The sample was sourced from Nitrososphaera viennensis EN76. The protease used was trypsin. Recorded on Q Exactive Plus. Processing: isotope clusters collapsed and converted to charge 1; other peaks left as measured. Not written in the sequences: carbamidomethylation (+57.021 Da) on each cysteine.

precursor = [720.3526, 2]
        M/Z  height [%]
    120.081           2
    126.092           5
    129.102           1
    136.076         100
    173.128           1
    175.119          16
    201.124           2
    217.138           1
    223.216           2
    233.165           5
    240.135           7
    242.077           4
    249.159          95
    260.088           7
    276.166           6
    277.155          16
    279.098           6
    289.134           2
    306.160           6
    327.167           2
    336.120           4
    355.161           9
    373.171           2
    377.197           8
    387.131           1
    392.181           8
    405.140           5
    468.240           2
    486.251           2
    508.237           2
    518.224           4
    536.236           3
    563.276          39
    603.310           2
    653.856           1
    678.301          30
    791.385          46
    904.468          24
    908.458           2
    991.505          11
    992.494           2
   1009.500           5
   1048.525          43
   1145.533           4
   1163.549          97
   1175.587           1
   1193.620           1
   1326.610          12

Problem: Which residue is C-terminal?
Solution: That is arginine (R).

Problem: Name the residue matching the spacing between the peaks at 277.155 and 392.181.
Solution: That is a gap of 115.026, so it matches aspartate (D) (residue mass 115.027).

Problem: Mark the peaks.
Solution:
y(1)	175.12
y(2)	306.16
y(3)	377.20
y(4)	563.28
y(5)	678.30
y(6)	791.39
y(7)	904.47
y(8)	991.51
y(9)	1048.53
y(10)	1163.55
y(11)	1326.61
b(2)	277.16
b(3)	392.18
b(5)	536.24
y(2)-NH3	289.13
y(10)-H2O	1145.53
b(5)-H2O	518.22
a(2)	249.16
a(5)	508.24
int(SI-CO)	173.13
int(SI)	201.12
int(DGS-H2O)	242.08
int(DGS)	260.09
int(YD)	279.10
int(YDG)	336.12
int(DGSI)	373.17
imm Y	136.08

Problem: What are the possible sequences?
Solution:
1. LYDGSIIDWAMR (high)